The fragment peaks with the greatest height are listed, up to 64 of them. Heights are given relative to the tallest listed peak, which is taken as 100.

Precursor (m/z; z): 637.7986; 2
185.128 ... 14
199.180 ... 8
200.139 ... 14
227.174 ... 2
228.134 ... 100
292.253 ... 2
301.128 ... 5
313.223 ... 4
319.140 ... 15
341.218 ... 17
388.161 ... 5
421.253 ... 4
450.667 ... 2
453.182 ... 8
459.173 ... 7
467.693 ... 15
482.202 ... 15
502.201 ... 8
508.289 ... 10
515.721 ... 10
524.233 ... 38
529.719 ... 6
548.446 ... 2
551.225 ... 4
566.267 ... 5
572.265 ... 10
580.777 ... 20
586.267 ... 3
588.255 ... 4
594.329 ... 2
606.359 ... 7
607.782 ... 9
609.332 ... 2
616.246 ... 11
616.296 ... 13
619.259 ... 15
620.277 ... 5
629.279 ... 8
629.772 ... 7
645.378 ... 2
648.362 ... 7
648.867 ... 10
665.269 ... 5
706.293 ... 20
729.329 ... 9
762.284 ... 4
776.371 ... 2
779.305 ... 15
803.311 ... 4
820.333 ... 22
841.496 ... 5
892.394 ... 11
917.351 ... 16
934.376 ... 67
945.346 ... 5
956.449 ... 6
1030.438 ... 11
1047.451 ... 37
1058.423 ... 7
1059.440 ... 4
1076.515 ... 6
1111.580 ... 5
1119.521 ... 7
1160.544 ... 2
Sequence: [+43.0058]-ALLNNSHYYH
ID confidence: confident
Other possibilities: none in contention
PTMs: carbamylation on the N-terminus
Bonds covered: 9 of 9
Precursor neutral mass: 1273.583 Da
Order taken from the database: none
Annotated peaks:
185.128 ... 14 (unassigned)
199.180 ... 8 (internal LL-CO)
200.139 ... 14 (a2)
227.174 ... 2 (internal LL)
228.134 ... 100 (b2)
292.253 ... 2 (unassigned)
301.128 ... 5 (y2-H2O)
313.223 ... 4 (a3)
319.140 ... 15 (y2)
341.218 ... 17 (b3)
388.161 ... 5 (internal SHY)
421.253 ... 4 (unassigned)
450.667 ... 2 (unassigned)
453.182 ... 8 (internal NNSH)
459.173 ... 7 (unassigned)
467.693 ... 15 (y7++)
482.202 ... 15 (y3)
502.201 ... 8 (internal NSHY)
508.289 ... 10 (unassigned)
515.721 ... 10 (y8-NH3++)
524.233 ... 38 (y8++)
529.719 ... 6 (unassigned)
548.446 ... 2 (unassigned)
551.225 ... 4 (internal SHYY)
566.267 ... 5 (unassigned)
572.265 ... 10 (y9-NH3++)
580.777 ... 20 (y9++)
586.267 ... 3 (unassigned)
588.255 ... 4 (unassigned)
594.329 ... 2 (unassigned)
606.359 ... 7 (unassigned)
607.782 ... 9 (unassigned)
609.332 ... 2 (unassigned)
616.246 ... 11 (unassigned)
616.296 ... 13 (unassigned)
619.259 ... 15 (y4)
620.277 ... 5 (unassigned)
629.279 ... 8 (precursor-NH3++)
629.772 ... 7 (unassigned)
645.378 ... 2 (unassigned)
648.362 ... 7 (unassigned)
648.867 ... 10 (unassigned)
665.269 ... 5 (unassigned)
706.293 ... 20 (y5)
729.329 ... 9 (unassigned)
762.284 ... 4 (unassigned)
776.371 ... 2 (b7-NH3)
779.305 ... 15 (unassigned)
803.311 ... 4 (y6-NH3)
820.333 ... 22 (y6)
841.496 ... 5 (unassigned)
892.394 ... 11 (unassigned)
917.351 ... 16 (y7-NH3)
934.376 ... 67 (y7)
945.346 ... 5 (unassigned)
956.449 ... 6 (b8)
1030.438 ... 11 (y8-NH3)
1047.451 ... 37 (y8)
1058.423 ... 7 (unassigned)
1059.440 ... 4 (unassigned)
1076.515 ... 6 (unassigned)
1111.580 ... 5 (unassigned)
1119.521 ... 7 (b9)
1160.544 ... 2 (y9)

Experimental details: The sample is from Homo sapiens. Sample details: strain: BT-474; material: cultured breast cancer cells; extract: full proteome, hydrophilic strong anion exchange fractionation; fraction: 20. The fragmentation method was HCD.